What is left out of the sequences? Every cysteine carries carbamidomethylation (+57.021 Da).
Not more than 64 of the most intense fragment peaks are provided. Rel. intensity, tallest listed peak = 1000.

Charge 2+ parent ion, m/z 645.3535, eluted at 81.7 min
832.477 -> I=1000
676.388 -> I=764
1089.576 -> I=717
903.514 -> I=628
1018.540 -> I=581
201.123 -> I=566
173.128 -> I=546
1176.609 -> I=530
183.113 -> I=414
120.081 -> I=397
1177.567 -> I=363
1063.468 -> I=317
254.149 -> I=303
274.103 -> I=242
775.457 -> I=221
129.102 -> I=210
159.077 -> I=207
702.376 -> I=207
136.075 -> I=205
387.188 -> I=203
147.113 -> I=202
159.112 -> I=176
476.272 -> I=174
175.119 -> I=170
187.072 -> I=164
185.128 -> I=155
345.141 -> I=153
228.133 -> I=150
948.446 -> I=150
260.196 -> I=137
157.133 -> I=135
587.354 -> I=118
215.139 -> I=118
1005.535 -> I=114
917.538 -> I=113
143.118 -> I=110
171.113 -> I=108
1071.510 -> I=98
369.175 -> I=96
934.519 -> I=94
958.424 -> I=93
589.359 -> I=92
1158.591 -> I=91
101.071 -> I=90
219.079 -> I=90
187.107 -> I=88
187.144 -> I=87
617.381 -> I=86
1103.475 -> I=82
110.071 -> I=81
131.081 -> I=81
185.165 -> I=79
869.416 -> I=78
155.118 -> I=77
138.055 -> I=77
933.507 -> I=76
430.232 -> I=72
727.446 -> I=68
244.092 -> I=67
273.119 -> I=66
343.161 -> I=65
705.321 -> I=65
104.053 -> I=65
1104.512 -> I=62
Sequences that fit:
1) LSADAGVSLSELK	very high
Calculated monoisotopic mass: 1288.6874 Da; Cleavages seen: 11 of 12; Observed mass: 1288.692 Da
Fragment annotation: 129.10 [y1-H2O], 131.08 [int. SA-CO], 147.11 [y1], 159.08 [int. SA], 159.11 [int. VS-CO], 173.13 [a2], 183.11 [b2-H2O], 187.07 [int. AD], 187.11 [int. VS], 201.12 [b2], 244.09 [int. DAG], 254.15 [b3-H2O], 260.20 [y2], 274.10 [int. SAD], 345.14 [int. SADA], 369.18 [b4-H2O], 387.19 [b4], 476.27 [y4], 589.36 [y5], 676.39 [y6], 775.46 [y7], 832.48 [y8], 903.51 [y9], 1018.54 [y10], 1089.58 [y11], 1158.59 [y12-H2O], 1176.61 [y12]
Apparently also in the isolation window: INDDMDLDIAR/2 at m/z 645.80, with 175.12 [y1], 228.13 [b2], 343.16 [b3], 587.35 [y5], 702.38 [y6], 948.45 [y8], 1063.47 [y9]

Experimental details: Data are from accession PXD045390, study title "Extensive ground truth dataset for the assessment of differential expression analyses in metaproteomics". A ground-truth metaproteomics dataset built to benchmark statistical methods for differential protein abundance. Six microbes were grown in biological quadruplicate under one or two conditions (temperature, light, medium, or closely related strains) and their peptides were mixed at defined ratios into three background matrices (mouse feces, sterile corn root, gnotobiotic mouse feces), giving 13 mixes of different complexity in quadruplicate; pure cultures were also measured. Digested with trypsin. The instrument was Orbitrap Exploris 480, and the fragmentation method was HCD.